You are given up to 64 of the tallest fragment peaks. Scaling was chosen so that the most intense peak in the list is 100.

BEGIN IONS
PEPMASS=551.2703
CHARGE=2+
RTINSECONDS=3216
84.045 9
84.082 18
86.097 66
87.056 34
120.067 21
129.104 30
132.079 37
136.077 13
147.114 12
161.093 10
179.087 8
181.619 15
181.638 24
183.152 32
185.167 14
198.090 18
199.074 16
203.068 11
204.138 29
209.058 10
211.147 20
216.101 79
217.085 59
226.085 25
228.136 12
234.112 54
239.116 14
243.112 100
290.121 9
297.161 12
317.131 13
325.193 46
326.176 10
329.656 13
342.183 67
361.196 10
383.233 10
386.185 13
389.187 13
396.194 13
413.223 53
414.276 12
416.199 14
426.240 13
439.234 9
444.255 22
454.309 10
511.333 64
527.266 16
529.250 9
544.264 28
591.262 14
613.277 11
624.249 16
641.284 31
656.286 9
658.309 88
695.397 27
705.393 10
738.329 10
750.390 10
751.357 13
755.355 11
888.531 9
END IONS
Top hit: NQVAMNPINT (confidence 0.99)
Monoisotopic mass: 1100.5284 Da
Matched intensity: 60%
From protein: Heat shock 70 kDa protein 3 (HSP70-3, O65719)
Protein positions: 60-69
Organism: Arabidopsis thaliana
Peptide ends: one end was not made by the enzyme
Order not fixed by the main ion series: N1-Q2
Fragment ions: 243.112 b(2) | 658.309 b(6) | 216.101 y(2)-H2O | 342.183 b(3) | 86.097 Imm-L/I | 217.085 y(2)-NH3 | 234.112 y(2) | 413.223 b(4) | 325.193 internal NPI | 87.056 a(1) | 183.152 internal PI-CO | 641.284 b(6)-NH3 | 544.264 b(5) | 226.085 b(2)-NH3 | 444.255 y(4) | 120.067 y(1) | 211.147 internal PI | 317.131 internal AMN | 426.240 y(4)-H2O | 396.194 b(4)-NH3 | 228.136 internal QV | 755.355 b(7) | 738.329 b(7)-NH3 | 84.045 Imm-Q-NH3 | 439.234 internal NPIN

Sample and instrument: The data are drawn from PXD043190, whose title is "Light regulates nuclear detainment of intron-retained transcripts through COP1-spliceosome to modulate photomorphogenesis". Source organism: Arabidopsis thaliana. Sample details: genotype: DCS2 overexpression (YFP tag); treatment: immunoprecipitation bait DCS2 (YFP tag). Enzyme: trypsin. Spectra from Orbitrap Fusion, fragmentation method HCD.